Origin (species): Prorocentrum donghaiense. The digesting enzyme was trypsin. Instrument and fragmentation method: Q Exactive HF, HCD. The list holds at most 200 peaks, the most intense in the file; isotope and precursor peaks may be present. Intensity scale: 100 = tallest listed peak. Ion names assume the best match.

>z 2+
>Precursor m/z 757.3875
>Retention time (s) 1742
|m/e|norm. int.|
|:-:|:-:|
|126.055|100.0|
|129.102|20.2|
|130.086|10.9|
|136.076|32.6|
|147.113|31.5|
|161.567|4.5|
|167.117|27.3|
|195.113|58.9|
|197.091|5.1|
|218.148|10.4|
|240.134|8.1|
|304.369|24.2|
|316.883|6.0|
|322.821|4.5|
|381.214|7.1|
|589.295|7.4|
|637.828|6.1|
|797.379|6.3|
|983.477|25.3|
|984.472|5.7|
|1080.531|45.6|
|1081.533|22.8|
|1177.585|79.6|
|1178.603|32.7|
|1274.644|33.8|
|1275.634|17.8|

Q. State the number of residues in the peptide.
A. It contains 15 residues.

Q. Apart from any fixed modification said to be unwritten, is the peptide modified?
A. The answer is no.

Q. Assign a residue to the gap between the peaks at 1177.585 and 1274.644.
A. The difference is 97.059, which corresponds to proline (P), residue mass 97.053.

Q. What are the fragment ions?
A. 147.113: y(1) | 218.148: y(2) | 381.214: y(3) | 983.477: y(9) | 1080.531: y(10) | 1177.585: y(11) | 589.295: y(11)²⁺ | 1274.644: y(12) | 637.828: y(12)²⁺ | 240.134: b(3) | 129.102: y(1)-H2O | 130.086: y(1)-NH3 | 167.117: int(PP-CO) | 195.113: int(PP) | 136.076: Imm-Y | 984.472: y(9) iso1 | 1081.533: y(10) iso1

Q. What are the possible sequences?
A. AAPPPPPETFGAYAK, 99%